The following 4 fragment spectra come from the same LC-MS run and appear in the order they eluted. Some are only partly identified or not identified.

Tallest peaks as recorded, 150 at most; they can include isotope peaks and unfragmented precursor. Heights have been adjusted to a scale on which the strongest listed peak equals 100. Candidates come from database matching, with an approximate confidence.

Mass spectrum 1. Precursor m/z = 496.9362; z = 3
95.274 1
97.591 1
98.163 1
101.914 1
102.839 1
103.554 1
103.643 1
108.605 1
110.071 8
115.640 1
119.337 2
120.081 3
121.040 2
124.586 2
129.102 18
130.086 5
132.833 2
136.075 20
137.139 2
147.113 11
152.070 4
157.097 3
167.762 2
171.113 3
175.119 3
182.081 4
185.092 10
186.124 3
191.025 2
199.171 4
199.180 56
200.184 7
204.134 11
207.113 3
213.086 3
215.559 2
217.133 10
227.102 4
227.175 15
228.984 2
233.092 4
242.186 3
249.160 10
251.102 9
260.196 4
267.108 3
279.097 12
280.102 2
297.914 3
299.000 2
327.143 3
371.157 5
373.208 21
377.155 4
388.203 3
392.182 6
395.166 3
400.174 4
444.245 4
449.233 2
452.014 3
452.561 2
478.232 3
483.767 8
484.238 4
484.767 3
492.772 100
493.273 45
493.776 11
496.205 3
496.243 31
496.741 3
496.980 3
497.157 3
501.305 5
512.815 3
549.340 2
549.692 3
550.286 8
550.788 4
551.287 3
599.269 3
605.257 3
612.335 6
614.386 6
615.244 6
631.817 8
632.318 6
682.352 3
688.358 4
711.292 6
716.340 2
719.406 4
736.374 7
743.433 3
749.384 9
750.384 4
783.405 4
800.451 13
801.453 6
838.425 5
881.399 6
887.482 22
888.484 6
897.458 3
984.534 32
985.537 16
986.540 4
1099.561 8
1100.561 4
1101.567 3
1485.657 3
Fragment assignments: 147.113: y1 +K, 373.208: y3 +PE, 501.305: y4 +K, 614.386: y5 +I, 743.433: y6 +E, 800.451: y7 +G, 887.482: y8 +S, 444.245: y8^2, 984.534: y9 +P, 492.772: y9^2, 1099.561: y10 +D, 550.286: y10^2, 631.817: y11^2 +Y, 688.358: y12^2 +L, 227.175: b2 +IL, 129.102: y1-18, 130.086: y1-17, 483.767: y9-18^2, 199.180: a2, 157.097: internal PS-28, 185.092: internal PS, 213.086: internal DP, 227.102: internal PE, 242.186: internal IK, 251.102: internal YD-28, 279.097: internal YD, 371.157: internal PSGE, 392.182: internal LYD, 484.238: internal PSGEI, 612.335: internal PSGEIK, 136.075: imm Y, 200.184: a2+i, 280.102: internal YD+i, 493.273: y9^2+i, 493.776: y9^2+2i, 550.788: y10^2+i, 551.287: y10^2+2i, 632.318: y11^2+i, 801.453: y7+i, 888.484: y8+i, 985.537: y9+i, 986.540: y9+2i, 1100.561: y10+i, 1101.567: y10+2i
Peptide candidates: {"ILYDPSGEIKPEK": 0.99}
Modified residues: none
Formula: C68H109N15O22
Precursor neutral mass: 1487.787 Da

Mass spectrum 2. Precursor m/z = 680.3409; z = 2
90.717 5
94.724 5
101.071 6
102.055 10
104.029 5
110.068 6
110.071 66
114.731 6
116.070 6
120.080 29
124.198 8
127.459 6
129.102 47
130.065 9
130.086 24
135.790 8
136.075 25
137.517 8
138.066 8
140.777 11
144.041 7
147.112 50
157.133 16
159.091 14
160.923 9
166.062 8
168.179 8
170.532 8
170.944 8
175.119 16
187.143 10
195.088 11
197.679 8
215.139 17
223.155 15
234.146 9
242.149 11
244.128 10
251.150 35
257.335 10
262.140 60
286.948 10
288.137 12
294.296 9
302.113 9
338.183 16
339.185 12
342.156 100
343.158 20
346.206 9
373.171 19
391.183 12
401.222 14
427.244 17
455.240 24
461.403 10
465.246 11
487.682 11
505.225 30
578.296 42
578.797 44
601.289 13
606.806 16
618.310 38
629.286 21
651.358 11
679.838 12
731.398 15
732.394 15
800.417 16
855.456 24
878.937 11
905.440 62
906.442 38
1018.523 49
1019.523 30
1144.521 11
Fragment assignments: 147.112: y1 +K, 262.140: y2 +D, 391.183: y3 +E, 505.225: y4 +N, 618.310: y5 +L, 731.398: y6 +L, 905.440: y7 +C[Propionamide], 1018.523: y8 +L, 578.296: y9^2 +H, 606.806: y10^2 +G, 342.156: b3 +FGH, 455.240: b4 +L, 629.286: b5 +C[Propionamide], 855.456: b7 +LL, 129.102: y1-18, 130.086: y1-17, 244.128: y2-18, 373.171: y3-18, 427.244: a4, 601.289: a5, 195.088: internal GH, 223.155: internal HL-28, 251.150: internal HL, 288.137: internal LC[Propionamide], 401.222: internal LC[Propionamide]L, 102.055: imm E, 110.071: imm H, 120.080: imm F, 343.158: b3+i, 578.797: y9^2+i, 906.442: y7+i, 1019.523: y8+i
Peptide candidates: {"FGHLC[Propionamide]LLNEDK": 0.90}
Modified residues: propionamide on C5
Formula: C60H94N16O18S
Precursor neutral mass: 1358.667 Da

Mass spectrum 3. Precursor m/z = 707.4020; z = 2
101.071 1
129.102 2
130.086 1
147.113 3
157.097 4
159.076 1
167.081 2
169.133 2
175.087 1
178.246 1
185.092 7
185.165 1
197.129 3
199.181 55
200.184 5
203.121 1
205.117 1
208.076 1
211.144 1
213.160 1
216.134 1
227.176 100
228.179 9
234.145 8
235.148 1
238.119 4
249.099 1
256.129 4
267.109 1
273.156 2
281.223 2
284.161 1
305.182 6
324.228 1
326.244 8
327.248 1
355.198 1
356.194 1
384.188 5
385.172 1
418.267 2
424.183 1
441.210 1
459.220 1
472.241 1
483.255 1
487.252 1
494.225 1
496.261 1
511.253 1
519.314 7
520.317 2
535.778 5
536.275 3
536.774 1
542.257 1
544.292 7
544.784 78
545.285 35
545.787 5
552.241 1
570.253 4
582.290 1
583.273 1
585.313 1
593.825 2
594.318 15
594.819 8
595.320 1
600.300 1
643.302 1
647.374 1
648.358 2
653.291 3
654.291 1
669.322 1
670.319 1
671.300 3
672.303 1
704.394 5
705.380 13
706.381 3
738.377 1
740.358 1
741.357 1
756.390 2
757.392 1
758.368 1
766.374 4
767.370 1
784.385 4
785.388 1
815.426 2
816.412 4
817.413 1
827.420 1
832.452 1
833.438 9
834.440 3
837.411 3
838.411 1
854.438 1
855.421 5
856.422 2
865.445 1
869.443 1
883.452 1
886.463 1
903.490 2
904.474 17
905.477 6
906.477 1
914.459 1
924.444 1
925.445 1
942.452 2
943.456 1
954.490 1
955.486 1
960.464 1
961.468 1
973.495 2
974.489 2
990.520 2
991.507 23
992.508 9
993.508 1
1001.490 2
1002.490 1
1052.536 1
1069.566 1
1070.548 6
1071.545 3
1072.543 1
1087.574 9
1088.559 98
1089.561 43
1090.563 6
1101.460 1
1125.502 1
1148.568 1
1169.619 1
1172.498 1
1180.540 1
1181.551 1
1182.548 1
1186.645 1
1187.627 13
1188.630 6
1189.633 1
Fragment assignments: 147.113: y1 +K, 234.145: y2 +S, 305.182: y3 +A, 418.267: y4 +L, 519.314: y5 +T, 648.358: y6 +Q[Deamidated], 705.380: y7 +G, 833.438: y8 +Q, 904.474: y9 +A, 991.507: y10 +S, 496.261: y10^2, 1088.559: y11 +P, 544.784: y11^2, 1187.627: y12 +V, 594.318: y12^2, 227.176: b2 +LL, 326.244: b3 +V, 129.102: y1-18, 130.086: y1-17, 216.134: y2-18, 815.426: y8-18, 816.412: y8-17, 886.463: y9-18, 973.495: y10-18, 487.252: y10-18^2, 1070.548: y11-18, 535.778: y11-18^2, 1169.619: y12-18, 585.313: y12-18^2, 199.181: a2, 157.097: internal PS-28, 159.076: internal SA, 167.081: internal PS-18, 169.133: internal VP-28, 185.092: internal PS, 185.165: internal LV-28, 197.129: internal VP, 213.160: internal LV, 238.119: internal PSA-18, 256.129: internal PSA, 284.161: internal VPS, 355.198: internal VPSA, 384.188: internal PSAQ, 441.210: internal PSAQG, 570.253: internal PSAQGQ[Deamidated], 101.071: imm Q, 200.184: a2+i, 228.179: b2+i, 235.148: y2+i, 327.248: b3+i, 520.317: y5+i, 545.285: y11^2+i, 545.787: y11^2+2i, 594.819: y12^2+i, 595.320: y12^2+2i, 706.381: y7+i, 817.413: y8-17+i, 834.440: y8+i, 905.477: y9+i, 906.477: y9+2i, 992.508: y10+i, 993.508: y10+2i, 1071.545: y11-18+i, 1072.543: y11-18+2i, 1089.561: y11+i, 1090.563: y11+2i, 1188.630: y12+i, 1189.633: y12+2i
Peptide candidates: {"LLVPSAQGQ[Deamidated]TLASK": 0.50, "LIVPSAQGQ[Deamidated]TLASK": 0.50}
Precursor neutral mass: 1412.789 Da

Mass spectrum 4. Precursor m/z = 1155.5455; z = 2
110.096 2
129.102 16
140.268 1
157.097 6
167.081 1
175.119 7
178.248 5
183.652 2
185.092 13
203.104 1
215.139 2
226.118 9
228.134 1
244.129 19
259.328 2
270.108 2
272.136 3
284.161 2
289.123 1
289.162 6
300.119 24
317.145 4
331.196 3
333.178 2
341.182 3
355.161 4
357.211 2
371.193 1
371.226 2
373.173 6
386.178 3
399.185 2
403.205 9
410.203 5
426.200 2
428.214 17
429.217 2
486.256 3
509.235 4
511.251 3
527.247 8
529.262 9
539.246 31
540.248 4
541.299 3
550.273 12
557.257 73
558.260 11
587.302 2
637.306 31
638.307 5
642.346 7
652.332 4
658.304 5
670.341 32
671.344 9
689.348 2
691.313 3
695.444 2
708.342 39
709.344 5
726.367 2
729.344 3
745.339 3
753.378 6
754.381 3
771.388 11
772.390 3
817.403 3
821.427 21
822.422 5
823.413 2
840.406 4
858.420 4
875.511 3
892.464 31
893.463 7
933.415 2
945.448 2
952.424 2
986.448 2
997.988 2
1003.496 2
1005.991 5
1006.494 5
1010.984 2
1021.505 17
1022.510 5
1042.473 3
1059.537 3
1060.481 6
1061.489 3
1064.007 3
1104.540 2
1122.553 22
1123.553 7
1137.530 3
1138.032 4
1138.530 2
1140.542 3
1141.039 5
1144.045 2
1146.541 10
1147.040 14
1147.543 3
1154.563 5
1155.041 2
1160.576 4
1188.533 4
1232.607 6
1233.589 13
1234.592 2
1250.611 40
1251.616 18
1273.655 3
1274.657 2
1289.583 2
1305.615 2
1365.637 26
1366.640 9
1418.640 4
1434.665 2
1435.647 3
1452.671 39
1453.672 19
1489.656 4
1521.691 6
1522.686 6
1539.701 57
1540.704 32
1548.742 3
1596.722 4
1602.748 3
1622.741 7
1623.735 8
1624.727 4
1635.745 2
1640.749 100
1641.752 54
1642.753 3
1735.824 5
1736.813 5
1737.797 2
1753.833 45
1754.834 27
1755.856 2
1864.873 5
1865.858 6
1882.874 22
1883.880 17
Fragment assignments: 175.119: y1 +R, 289.162: y2 +N, 403.205: y3 +N, 550.273: y4 +F, 637.306: y5 +S, 708.342: y6 +A, 821.427: y7 +L, 892.464: y8 +A, 1021.505: y9 +E, 1122.553: y10 +T, 1250.611: y11 +Q, 1365.637: y12 +D, 1452.671: y13 +S, 1539.701: y14 +S, 1640.749: y15 +T, 1753.833: y16 +I, 1882.874: y17 +E, 1005.991: y18^2 +K, 185.092: b2 +[Delta:H(2)C(2)]-SA, 300.119: b3 +D, 428.214: b4 +K, 557.257: b5 +E, 670.341: b6 +I, 771.388: b7 +T, 858.420: b8 +S, 945.448: b9 +S, 1060.481: b10 +D, 1188.533: b11 +Q, 1289.583: b12 +T, 1418.640: b13 +E, 1489.656: b14 +A, 745.339: b14^2, 1602.748: b15 +L, 272.136: y2-17, 386.178: y3-17, 691.313: y6-17, 1003.496: y9-18, 1104.540: y10-18, 1232.607: y11-18, 1233.589: y11-17, 1434.665: y13-18, 1435.647: y13-17, 1521.691: y14-18, 1622.741: y15-18, 1623.735: y15-17, 1735.824: y16-18, 1864.873: y17-18, 167.081: b2-18, 410.203: b4-18, 539.246: b5-18, 652.332: b6-18, 753.378: b7-18, 840.406: b8-18, 1042.473: b10-18, 157.097: a2, 529.262: a5, 642.346: a6, 1146.541: precursor-18^2, 215.139: internal IT, 244.129: internal DK, 355.161: internal DKE-18, 371.226: internal KEI, 373.173: internal DKE, 486.256: internal DKEI, 429.217: b4+i, 540.248: b5-18+i, 558.260: b5+i, 638.307: y5+i, 671.344: b6+i, 709.344: y6+i, 754.381: b7-18+i, 772.390: b7+i, 893.463: y8+i, 1006.494: y18^2+i, 1022.510: y9+i, 1061.489: b10+i, 1123.553: y10+i, 1147.040: precursor-18^2+i, 1147.543: precursor-18^2+2i, 1234.592: y11-17+i, 1251.616: y11+i, 1366.640: y12+i, 1453.672: y13+i, 1522.686: y14-18+i, 1540.704: y14+i, 1624.727: y15-17+i, 1641.752: y15+i, 1642.753: y15+2i, 1736.813: y16-18+i, 1754.834: y16+i, 1883.880: y17+i
Peptide candidates: {"[Delta:H(2)C(2)]-SADKEITSSDQTEALASFNNR": 0.85}
Modified residues: an acetaldehyde adduct on the N-terminus
Precursor neutral mass: 2309.076 Da

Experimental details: The sample derives from Prevotella intermedia ATCC 25611 = DSM 20706. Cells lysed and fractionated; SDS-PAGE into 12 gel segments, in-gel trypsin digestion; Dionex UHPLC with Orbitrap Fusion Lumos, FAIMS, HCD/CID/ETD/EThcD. Recorded for this sample: strain: ATCC 25611. Digestion was done with trypsin. MS used: Orbitrap Fusion Lumos.